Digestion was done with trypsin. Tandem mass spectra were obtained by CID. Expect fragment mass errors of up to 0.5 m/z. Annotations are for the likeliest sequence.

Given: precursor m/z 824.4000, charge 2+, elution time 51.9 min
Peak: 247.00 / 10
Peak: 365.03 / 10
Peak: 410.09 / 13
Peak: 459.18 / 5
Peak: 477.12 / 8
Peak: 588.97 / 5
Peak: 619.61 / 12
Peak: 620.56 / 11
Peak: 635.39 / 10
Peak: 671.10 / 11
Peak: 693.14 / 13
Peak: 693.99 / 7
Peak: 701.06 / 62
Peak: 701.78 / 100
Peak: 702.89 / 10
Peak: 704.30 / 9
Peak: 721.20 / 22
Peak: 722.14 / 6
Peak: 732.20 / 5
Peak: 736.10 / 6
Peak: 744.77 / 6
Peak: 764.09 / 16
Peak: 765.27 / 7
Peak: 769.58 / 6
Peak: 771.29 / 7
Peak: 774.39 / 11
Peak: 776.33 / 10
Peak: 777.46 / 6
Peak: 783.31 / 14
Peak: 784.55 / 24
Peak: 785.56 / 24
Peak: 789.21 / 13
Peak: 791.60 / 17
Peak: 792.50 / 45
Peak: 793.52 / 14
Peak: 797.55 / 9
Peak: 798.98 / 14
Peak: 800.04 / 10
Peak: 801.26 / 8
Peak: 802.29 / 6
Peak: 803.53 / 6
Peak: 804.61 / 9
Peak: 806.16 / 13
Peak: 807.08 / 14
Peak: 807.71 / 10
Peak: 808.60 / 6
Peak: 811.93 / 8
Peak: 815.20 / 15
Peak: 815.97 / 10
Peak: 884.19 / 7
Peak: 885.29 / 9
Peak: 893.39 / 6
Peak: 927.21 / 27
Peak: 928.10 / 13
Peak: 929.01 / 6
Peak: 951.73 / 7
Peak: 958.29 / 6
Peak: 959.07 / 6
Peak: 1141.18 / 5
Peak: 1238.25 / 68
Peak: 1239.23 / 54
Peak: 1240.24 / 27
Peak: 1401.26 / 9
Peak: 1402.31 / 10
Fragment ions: 477.12: y4, 693.14: y6, 764.09: y7, 927.21: y8, 1238.25: y11, 619.61: y11²⁺, 701.78: y12²⁺, 247.00: b2, 410.09: b3, 721.20: b6, 884.19: b7, 459.18: y4-H2O, 815.20: precursor-H2O²⁺, 693.99: y6 13C, 722.14: b6 13C, 765.27: y7 13C, 928.10: y8 13C, 1239.23: y11 13C
Best hit: VFYPTLYASESENK, probability 0.99
Calculated mass: 1646.7828 Da | Precursor error: +1.6 ppm | Bonds covered: 6 of 13 | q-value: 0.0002 | Neutral mass: 1646.785 Da | Stretches of unproven order: V1-F2, P4-L6, S9-E10, S11-K14